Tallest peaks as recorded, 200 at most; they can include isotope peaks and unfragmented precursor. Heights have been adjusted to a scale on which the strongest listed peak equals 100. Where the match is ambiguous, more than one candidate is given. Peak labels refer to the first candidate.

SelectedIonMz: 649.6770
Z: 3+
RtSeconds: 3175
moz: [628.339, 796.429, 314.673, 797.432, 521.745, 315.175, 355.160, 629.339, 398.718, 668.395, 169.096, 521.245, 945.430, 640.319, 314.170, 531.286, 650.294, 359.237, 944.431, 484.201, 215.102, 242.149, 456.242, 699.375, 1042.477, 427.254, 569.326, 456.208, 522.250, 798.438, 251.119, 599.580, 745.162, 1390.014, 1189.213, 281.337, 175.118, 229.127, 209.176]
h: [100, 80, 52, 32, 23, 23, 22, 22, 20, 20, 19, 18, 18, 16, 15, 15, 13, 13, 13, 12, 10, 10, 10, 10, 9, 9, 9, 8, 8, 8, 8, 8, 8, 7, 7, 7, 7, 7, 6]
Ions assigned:
internal PA 169.096
y1 175.118
b2 215.102
y2-NH3 229.127
internal LQ 242.149
b3 314.170
y6++ 314.673
y6++ M+1 315.175
internal PAAD 355.160
y3 359.237
y8++ 398.718
b4 427.254
internal DVLQ 456.242
internal PAADE 484.201
y5 531.286
y6 628.339
y6 M+1 629.339
y13++ 640.319
b6 668.395
y7 699.375
y8 796.429
y8 M+1 797.432
y8 M+2 798.438
Rank 1: VDVLQLPAADEPAPGDLAR (0.99)
Mods: none
Molecular formula: C85H139N23O29
Intensity explained: 76%
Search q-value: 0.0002
Protein's organism: Mycolicibacterium smegmatis
Residues the ladder does not order: V1-D2, Q5-L6, P7-E11, G15-D16, L17-A18

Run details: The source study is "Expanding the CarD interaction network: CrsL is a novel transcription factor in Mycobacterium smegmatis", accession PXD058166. The analysed material came from Mycolicibacterium smegmatis. Recorded for this sample: material: cells; genotype: CarD-FLAG; treatment: anhydrotetracycline induction; dose: 1 ng/mL anhydrotetracycline; time: stationary phase (24 h); medium: Middlebrook 7H9 with 0.2% glycerol and 0.05% Tween 80; extract: anti-FLAG immunoprecipitation eluate. The proteins underwent trypsin digestion. Mass spectrometer: Orbitrap Fusion Lumos. Fragmentation method: HCD.